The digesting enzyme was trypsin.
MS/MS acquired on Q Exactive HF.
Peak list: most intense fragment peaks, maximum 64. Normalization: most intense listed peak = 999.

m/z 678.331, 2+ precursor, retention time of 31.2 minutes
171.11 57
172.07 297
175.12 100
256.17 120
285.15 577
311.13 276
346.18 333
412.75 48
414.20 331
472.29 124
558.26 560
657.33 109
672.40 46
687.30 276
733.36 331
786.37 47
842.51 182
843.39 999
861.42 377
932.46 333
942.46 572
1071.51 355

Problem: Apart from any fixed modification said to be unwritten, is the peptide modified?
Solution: No reportable modification.

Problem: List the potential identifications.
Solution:
1) NGLEVGVEPDGNR (99%)

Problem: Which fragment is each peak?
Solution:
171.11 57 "GL internal"
172.07 297 "b2"
175.12 100 "y1"
256.17 120 "VGV internal"
285.15 577 "b3"
311.13 276 "none"
346.18 333 "y3"
412.75 48 "none"
414.20 331 "b4"
472.29 124 "none"
558.26 560 "y5"
657.33 109 "none"
672.40 46 "none"
687.30 276 "y6"
733.36 331 "none"
786.37 47 "y7"
842.51 182 "none"
843.39 999 "y8"
861.42 377 "none"
932.46 333 "none"
942.46 572 "y9"
1071.51 355 "y10"

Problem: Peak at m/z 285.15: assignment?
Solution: Ion b3 is the peak at m/z 285.15: the first 3 residues (NGL), charge 1+.

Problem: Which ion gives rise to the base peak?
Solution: It is y8 at m/z 843.39: the last 8 residues (GVEPDGNR), charge 1+.

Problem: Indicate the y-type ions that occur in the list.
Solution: y1, y3, y5, y6, y7, y8, y9 and y10.